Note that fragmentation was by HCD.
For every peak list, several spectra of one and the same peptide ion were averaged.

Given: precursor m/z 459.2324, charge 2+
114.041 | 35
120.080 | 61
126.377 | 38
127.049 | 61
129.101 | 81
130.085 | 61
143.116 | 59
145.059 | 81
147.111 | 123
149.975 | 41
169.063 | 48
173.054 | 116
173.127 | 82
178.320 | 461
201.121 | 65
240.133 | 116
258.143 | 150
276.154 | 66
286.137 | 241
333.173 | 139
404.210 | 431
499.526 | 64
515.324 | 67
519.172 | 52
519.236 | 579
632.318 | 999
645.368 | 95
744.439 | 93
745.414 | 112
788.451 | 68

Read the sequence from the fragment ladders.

The precursor at m/z 459.2324 with charge 2+ has a neutral mass of 916.450 Da.

y series, read from the C-terminus, beginning at water plus a proton (19.018):
y1 147.111: +128.093 = K
y2 276.154: +129.043 = E
y3 333.173: +57.019 = G
y4 404.210: +71.037 = A
y5 519.236: +115.026 = D
y6 632.318: +113.082 = L/I
Spacing between the final y ion and MH+: 285.14 = maybe E + R, or V + W; order not shown

The b series goes from the N-terminus, and its starting value is a proton (1.007):
b2 173.054: +172.047 = maybe D + G; order not shown
b3 286.137: +113.083 = L/I

Together the steps give <172.047>LLDAGEK, with each open stretch written as its mass. Leu and Ile weigh the same, so both are written L.

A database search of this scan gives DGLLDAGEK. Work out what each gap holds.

The gap of 172.047 is DG, calculated 172.048.
Whole peptide: calculated 916.450 Da, measured 916.450.

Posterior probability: 0.99
Peak identities:
129.10 y1-H2O
130.09 y1-NH3
145.06 a2
147.11 y1
173.05 b2
258.14 a3
276.15 y2
286.14 b3
333.17 y3
404.21 y4
519.24 y5
632.32 y6